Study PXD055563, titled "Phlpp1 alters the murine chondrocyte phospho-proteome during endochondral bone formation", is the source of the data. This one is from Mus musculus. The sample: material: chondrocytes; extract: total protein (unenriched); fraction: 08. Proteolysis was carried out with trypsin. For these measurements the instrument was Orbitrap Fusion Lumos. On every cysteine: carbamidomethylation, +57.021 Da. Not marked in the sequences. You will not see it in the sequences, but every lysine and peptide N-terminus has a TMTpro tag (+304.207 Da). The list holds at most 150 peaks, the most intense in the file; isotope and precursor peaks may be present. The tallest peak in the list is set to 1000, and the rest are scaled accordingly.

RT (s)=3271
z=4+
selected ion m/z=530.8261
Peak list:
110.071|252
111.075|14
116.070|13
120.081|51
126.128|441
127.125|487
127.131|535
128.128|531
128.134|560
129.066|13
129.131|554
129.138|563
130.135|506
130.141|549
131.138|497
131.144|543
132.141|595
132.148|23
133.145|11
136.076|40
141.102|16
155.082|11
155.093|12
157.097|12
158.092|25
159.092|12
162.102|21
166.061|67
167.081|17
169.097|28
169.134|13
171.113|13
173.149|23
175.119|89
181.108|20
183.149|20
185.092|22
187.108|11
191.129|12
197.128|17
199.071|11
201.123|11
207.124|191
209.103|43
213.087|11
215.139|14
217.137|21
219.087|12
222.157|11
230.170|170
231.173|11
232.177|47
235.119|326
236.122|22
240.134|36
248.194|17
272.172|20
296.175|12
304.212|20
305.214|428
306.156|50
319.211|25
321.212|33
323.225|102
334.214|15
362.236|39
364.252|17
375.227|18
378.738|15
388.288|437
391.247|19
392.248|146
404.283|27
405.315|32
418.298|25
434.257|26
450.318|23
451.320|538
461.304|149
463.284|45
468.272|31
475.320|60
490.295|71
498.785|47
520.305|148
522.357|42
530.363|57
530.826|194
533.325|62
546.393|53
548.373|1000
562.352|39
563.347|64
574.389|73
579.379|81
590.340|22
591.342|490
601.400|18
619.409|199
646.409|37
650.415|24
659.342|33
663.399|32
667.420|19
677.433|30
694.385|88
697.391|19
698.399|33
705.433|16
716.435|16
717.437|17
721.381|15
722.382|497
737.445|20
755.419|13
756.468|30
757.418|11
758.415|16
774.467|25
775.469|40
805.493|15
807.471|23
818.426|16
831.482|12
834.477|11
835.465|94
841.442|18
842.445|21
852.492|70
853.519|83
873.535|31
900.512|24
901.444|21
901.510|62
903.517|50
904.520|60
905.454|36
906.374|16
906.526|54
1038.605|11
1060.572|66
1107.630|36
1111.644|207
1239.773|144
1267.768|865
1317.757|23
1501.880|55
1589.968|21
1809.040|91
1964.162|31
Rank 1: SAGAMLKPHAPK (very high, 99%)
Theoretical neutral mass: 2119.2758 Da
Precursor mass error: -0.2 ppm
Species: Mus musculus
Neutral mass: 2119.275 Da
Order not fixed by the main ion series: none
Assigned peaks: 451.320 -> y1; 548.373 -> y2; 619.409 -> y3; 756.468 -> y4; 378.738 -> y4 2+; 853.519 -> y5; 392.248 -> b1; 463.284 -> b2; 520.305 -> b3; 591.342 -> b4; 722.382 -> b5; 835.465 -> b6; 1267.768 -> b7; 1501.880 -> b9; 530.363 -> y2-H2O; 601.400 -> y3-H2O; 364.252 -> a1; 563.347 -> a4; 694.385 -> a5; 807.471 -> a6; 1239.773 -> a7; 530.826 -> prec 4+; 129.066 -> int(AG); 141.102 -> int(AP-CO); 169.097 -> int(AP); 181.108 -> int(HA-CO); 207.124 -> int(PH-CO); 209.103 -> int(HA); 235.119 -> int(PH); 306.156 -> int(PHA); 546.393 -> int(LK); 667.420 -> int(KPH); 677.433 -> int(MLK); 110.071 -> imm H; 305.214 -> whole tag; 126.128 -> reporter; 127.125 -> reporter; 127.131 -> reporter; 128.128 -> reporter; 128.134 -> reporter; 129.131 -> reporter; 129.138 -> reporter; 130.135 -> reporter; 130.141 -> reporter; 131.138 -> reporter; 131.144 -> reporter; 132.141 -> reporter; 132.148 -> reporter; 133.145 -> reporter; 111.075 -> imm H isotope; 236.122 -> int(PH) isotope